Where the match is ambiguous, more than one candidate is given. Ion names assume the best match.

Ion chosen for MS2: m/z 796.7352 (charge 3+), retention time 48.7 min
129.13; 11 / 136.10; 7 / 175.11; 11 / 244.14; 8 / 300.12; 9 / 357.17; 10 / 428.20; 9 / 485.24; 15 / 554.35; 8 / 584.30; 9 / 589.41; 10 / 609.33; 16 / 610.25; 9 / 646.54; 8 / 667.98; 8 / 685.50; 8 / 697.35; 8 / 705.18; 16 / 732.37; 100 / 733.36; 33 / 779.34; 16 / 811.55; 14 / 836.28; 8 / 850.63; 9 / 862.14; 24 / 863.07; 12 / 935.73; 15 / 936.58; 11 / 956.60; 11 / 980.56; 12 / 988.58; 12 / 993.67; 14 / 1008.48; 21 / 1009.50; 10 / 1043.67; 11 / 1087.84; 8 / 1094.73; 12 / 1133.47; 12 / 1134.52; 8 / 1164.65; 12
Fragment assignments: 1164.65 [y11], 811.55 [y15++], 862.14 [y16++ +T], 935.73 [y17++ +F], 1043.67 [y19++ +TD], 980.56 [b9], 129.13 [y1-H2O], 609.33 [y6-NH3], 836.28 [y8-NH3]
First choice: EATTDFTVDSRPLTQVGGDHIK isolated at M+1 85%
Mods: none
Formula: C102H163N29O37
Calculated mass: 2386.1765 Da
Neutral mass: 2387.184 Da (M+1 peak)
Order not shown by the fragments: E1-T3, T4-D5, V8-D9, S10-R11, P12-K22

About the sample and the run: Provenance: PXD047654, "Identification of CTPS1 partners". Sample source (organism): Homo sapiens. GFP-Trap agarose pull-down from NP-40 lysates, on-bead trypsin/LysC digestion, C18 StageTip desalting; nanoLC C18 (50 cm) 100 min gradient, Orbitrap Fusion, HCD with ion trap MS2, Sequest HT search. Recorded for this sample: strain: HEK293T; material: cells; extract: GFP-Trap immunoprecipitate, on-bead tryptic digest. Digested with trypsin. Mass spectrometer Orbitrap Fusion, fragmentation HCD. Low-resolution MS/MS; allow 0.5 m/z on fragment masses.